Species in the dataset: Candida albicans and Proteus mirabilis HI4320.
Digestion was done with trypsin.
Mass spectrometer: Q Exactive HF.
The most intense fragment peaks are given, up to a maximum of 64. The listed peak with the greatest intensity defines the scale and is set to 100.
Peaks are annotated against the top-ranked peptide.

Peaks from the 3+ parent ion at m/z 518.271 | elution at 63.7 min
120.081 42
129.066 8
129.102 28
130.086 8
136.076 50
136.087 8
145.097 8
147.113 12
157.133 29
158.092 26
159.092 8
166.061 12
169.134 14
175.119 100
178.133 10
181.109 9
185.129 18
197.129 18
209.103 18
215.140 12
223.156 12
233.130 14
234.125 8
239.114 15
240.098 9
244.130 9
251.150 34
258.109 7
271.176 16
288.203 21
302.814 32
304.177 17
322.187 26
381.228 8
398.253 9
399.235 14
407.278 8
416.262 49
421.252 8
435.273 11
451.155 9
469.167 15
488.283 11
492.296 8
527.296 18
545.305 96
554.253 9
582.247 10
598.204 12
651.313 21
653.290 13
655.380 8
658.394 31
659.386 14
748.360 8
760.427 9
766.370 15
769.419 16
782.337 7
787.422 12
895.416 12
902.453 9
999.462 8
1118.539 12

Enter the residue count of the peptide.
The peptide is 13 residues long.

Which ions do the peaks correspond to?
157.133 a2
158.092 y1-NH3
175.119 y1
185.129 b2
223.156 LH-CO internal
239.114 HT internal
240.098 EQ-H2O internal
251.150 LH internal
258.109 EQ internal
271.176 y2-NH3
288.203 y2
322.187 ALH internal
398.253 y3-H2O
399.235 y3-NH3
407.278 a4
416.262 y3
435.273 b4
469.167 HTDD internal
527.296 y4-H2O
545.305 y4
658.394 y5
748.360 b7-H2O
766.370 b7
769.419 y6-H2O
787.422 y6
895.416 b8
902.453 y7
999.462 y8-H2O
1118.539 y9

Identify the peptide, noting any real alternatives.
- IALHTDDELEQLR, 98%

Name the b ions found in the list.
b2, b4, b7 and b8.

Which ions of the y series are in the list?
y1, y2, y3, y4, y5, y6, y7 and y9.

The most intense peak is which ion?
Assignment for m/z 175.119: y1, i.e. the last residue (R), charge 1+.

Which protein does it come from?
Porphyrin biosynthesis protein (hemY, B4F1X0, Proteus mirabilis), residues 216 to 228.